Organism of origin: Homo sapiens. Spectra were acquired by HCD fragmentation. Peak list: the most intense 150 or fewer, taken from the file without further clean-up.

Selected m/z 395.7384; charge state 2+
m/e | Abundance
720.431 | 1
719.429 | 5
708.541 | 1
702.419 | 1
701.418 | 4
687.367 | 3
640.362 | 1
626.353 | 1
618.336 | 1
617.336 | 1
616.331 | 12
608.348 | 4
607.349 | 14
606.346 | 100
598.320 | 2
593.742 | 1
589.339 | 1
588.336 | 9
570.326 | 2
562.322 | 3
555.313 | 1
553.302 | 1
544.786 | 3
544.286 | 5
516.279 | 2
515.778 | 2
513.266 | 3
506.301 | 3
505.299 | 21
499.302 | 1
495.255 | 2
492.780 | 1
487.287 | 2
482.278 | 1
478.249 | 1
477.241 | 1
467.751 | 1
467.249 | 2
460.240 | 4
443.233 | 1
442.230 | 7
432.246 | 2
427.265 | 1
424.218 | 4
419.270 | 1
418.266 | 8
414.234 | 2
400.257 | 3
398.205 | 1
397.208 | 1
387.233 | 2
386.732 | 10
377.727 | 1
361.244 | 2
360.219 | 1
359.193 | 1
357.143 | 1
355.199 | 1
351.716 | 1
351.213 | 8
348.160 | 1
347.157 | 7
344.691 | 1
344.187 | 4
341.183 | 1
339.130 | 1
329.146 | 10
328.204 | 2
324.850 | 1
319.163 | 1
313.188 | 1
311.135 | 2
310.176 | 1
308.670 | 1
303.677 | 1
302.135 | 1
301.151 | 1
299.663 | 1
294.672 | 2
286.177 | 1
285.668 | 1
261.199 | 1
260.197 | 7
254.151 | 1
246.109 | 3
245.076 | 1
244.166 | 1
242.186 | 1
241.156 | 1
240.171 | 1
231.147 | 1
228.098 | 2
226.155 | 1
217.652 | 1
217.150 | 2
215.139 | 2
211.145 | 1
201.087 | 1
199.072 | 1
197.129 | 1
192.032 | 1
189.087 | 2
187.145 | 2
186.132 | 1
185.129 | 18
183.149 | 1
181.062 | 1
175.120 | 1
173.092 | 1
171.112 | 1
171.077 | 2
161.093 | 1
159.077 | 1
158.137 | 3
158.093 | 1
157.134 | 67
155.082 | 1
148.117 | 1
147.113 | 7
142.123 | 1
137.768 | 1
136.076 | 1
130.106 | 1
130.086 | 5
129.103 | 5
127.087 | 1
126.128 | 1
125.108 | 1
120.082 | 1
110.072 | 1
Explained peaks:
y1 +K: 147.113
y2 +I: 260.197
y3 +T: 361.244
y4 +G: 418.266
y5 +S: 505.299
y6 +T: 606.346
y6++: 303.677
y7 +L: 719.429
y7++: 360.219
b2 +AL: 185.129
b3 +T: 286.177
y1-H2O: 129.103
y1-NH3: 130.086
y2-H2O: 242.186
y4-H2O: 400.257
y5-H2O: 487.287
y6-H2O: 588.336
y6-H2O++: 294.672
y7-H2O: 701.418
y7-H2O++: 351.213
b4-H2O: 355.199
b6-H2O: 513.266
b7-H2O: 626.353
a2: 157.134
precursor-H2O++: 386.732
int(GT): 159.077
int(TS-CO): 161.093
int(TS-H2O): 171.077
int(LT-CO): 187.145
int(TS): 189.087
int(LT-H2O): 197.129
int(LT): 215.139
int(TSG-H2O): 228.098
int(TSG): 246.109
int(TSGT): 347.157
int(LTSG): 359.193
y1-H2O M+1: 130.106
y1 M+1: 148.117
a2 M+1: 158.137
b2 M+1: 186.132
y2 M+1: 261.199
int(TSGT) M+1: 348.160
y7-H2O++ M+1: 351.716
precursor-H2O++ M+1: 387.233
y4 M+1: 419.270
y5 M+1: 506.301
y6-H2O M+1: 589.339
y6 M+1: 607.349
y6 M+2: 608.348
y7-H2O M+1: 702.419
y7 M+1: 720.431
Candidate peptides:
- ALTSGTIK	almost certain, 99%
Modifications: none
Chemical formula: C34H63N9O12
Taxon: Homo sapiens
Measured neutral mass: 789.462 Da
Order not fixed by the main ion series: none